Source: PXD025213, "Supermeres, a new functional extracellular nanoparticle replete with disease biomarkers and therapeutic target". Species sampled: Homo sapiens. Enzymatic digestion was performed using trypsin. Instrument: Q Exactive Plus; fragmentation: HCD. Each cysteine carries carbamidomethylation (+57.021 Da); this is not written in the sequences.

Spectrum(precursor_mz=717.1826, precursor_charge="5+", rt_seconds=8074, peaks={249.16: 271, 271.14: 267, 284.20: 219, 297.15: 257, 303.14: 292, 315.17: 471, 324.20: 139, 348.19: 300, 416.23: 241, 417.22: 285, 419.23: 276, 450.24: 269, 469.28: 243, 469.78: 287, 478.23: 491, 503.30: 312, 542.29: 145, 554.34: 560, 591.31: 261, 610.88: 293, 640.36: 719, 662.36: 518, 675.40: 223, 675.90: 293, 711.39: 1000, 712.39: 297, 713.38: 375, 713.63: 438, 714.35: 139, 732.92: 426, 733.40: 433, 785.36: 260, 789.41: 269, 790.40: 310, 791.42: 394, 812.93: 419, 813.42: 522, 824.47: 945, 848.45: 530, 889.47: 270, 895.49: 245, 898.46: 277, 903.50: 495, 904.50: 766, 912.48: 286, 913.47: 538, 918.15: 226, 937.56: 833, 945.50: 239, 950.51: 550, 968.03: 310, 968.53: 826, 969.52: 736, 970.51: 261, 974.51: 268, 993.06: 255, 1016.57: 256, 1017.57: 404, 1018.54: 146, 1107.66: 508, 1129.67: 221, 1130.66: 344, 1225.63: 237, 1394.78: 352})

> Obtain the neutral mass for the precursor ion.
3580.877 Da, where the mass equals 5 times (m/z − 1.00728).

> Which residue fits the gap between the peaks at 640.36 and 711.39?
That is a gap of 71.03, so it matches alanine (A) (residue mass 71.04).

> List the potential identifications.
  SGVAYIAAPSGSAADKVVIEACDELGIILAHTNLR (0.99)

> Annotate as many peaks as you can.
284.20: int LGI, 297.15: b(4)-H2O, 315.17: b(4), 348.19: int AYI, 419.23: int AYIA, 450.24: a(5), 469.28: y(8)++, 469.78: y(8)++ M+1, 478.23: b(5), 503.30: y(4), 542.29: y(14)+++, 554.34: y(10)++, 591.31: b(6), 610.88: y(11)++, 640.36: y(5), 662.36: b(7), 675.40: y(12)++, 675.90: y(12)++ M+1, 711.39: y(6), 732.92: y(13)++, 733.40: b(8), 812.93: y(14)++, 824.47: y(7), 848.45: y(15)++, 918.15: y(26)+++, 937.56: y(8), 950.51: y(27)+++, 969.52: y(17)++, 970.51: b(21)-H2O++, 974.51: b(11), 1107.66: y(10)

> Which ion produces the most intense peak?
The m/z 711.39 peak is y(6), meaning the last 6 residues (AHTNLR), charge 1+.